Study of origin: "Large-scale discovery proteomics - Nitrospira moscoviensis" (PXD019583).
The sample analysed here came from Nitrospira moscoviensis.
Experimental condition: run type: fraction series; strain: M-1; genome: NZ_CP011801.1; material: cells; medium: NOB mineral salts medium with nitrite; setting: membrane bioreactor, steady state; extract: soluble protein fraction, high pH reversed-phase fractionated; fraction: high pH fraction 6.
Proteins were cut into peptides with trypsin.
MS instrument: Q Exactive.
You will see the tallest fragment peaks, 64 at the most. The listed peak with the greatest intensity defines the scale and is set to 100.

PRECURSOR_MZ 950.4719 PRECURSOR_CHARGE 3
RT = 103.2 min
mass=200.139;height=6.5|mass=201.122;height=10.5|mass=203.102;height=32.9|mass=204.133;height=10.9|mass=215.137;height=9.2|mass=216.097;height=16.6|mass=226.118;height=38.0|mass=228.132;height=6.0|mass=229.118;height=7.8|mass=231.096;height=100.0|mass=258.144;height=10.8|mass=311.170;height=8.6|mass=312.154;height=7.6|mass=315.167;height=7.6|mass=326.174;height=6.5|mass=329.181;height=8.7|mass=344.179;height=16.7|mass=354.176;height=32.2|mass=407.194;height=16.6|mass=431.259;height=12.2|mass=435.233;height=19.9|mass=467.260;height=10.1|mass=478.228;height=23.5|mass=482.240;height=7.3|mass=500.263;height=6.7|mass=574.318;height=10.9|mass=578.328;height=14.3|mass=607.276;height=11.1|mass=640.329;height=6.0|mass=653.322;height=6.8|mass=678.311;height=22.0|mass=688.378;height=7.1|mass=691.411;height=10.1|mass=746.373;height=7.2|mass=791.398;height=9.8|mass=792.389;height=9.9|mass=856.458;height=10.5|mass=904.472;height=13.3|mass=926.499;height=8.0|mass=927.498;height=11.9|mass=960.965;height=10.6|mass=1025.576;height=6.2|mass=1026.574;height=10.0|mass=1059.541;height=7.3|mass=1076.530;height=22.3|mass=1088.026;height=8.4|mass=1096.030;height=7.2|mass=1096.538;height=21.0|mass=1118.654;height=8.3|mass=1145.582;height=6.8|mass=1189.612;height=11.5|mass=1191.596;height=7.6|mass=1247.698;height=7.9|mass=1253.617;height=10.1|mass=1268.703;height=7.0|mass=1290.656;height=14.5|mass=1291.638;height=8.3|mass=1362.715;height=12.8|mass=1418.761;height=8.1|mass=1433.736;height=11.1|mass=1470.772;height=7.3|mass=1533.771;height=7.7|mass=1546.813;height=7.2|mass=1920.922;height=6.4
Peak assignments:
ion	m/z
y3+	407.19
y4+	478.23
y5+	607.28
y6+	678.31
y7+	791.40
y8+	904.47
y10+	1076.53
y11+	1189.61
y12+	1290.66
y13+	1418.76
y14+	1533.77
y18+	1920.92
y18++	960.97
y21++	1096.54
y24++	1253.62
b2+	231.10
b3+	344.18
y2-H2O+	258.14
y21-NH3++	1088.03
b3-H2O+	326.17
b6-H2O+	640.33
a2+	203.10
internal QV-CO	200.14
internal IS	201.12
internal TI	215.14
internal SQ	216.10
internal QV	228.13
internal DL	229.12
internal ISQ-H2O	311.17
internal SQV	315.17
internal ISQ	329.18
Peptide: TEISQVGTISANN(deam)DKTIGDLIAEAMEK (50%); alternatively TEISQVGTISAN(deam)NDKTIGDLIAEAMEK (45%)
From protein: Chaperonin GroEL (groEL, A0A0K2G9S5) | Taxon: Nitrospira moscoviensis | Measured neutral mass: 2848.394 Da